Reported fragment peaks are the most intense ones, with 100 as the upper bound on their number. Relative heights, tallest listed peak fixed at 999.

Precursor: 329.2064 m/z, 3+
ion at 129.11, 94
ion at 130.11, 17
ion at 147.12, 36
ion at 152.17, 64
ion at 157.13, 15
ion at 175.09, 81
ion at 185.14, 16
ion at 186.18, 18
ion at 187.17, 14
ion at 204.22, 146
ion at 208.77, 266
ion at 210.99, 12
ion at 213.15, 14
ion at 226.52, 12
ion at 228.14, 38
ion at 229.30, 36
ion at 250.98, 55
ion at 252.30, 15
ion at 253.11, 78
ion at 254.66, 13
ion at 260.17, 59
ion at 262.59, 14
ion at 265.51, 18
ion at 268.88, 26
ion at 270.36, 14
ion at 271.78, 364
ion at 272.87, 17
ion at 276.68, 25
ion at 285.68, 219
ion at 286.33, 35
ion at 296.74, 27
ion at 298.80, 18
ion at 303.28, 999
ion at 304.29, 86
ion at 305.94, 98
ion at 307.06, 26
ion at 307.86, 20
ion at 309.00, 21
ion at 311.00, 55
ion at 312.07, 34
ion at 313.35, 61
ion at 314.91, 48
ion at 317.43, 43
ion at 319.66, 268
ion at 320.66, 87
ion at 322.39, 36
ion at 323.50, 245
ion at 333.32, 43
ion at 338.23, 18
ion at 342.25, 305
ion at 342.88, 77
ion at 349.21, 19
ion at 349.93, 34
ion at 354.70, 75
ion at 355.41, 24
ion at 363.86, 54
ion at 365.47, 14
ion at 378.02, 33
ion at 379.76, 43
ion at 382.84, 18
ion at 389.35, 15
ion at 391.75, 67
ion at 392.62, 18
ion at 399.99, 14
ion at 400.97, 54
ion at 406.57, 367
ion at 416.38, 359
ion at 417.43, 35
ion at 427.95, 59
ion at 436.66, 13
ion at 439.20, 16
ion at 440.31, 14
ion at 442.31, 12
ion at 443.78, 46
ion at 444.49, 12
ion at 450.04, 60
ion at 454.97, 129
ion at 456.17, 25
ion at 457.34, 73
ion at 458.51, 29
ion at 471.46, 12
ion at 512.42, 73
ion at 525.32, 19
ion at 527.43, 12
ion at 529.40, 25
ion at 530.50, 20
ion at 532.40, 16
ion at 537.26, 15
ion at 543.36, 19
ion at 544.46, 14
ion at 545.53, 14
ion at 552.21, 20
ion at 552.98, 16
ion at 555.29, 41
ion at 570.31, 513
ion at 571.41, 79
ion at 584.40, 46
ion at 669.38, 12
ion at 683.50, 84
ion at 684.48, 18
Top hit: VKGGDILVGK
How sure: 99%
Chemical formula: C44H80N12O13
Mass error: +0.6 ppm
Matched intensity: 49%
Neutral mass: 984.597 Da
Peak labels: 147.12 y1 | 204.22 y2 | 303.28 y3 | 416.38 y4 | 208.77 y4²⁺ | 529.40 y5 | 379.76 y8²⁺ | 457.34 b5 | 570.31 b6 | 285.68 b6²⁺ | 683.50 b7 | 129.11 y1-H2O | 342.25 b4 or b7²⁺ | 323.50 p-H2O³⁺ | 417.43 y4 iso1 | 458.51 b5 iso1 | 571.41 b6 iso1 | 684.48 b7 iso1

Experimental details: Enzymatic digestion was performed using trypsin. Expect fragment mass errors of up to 0.5 m/z.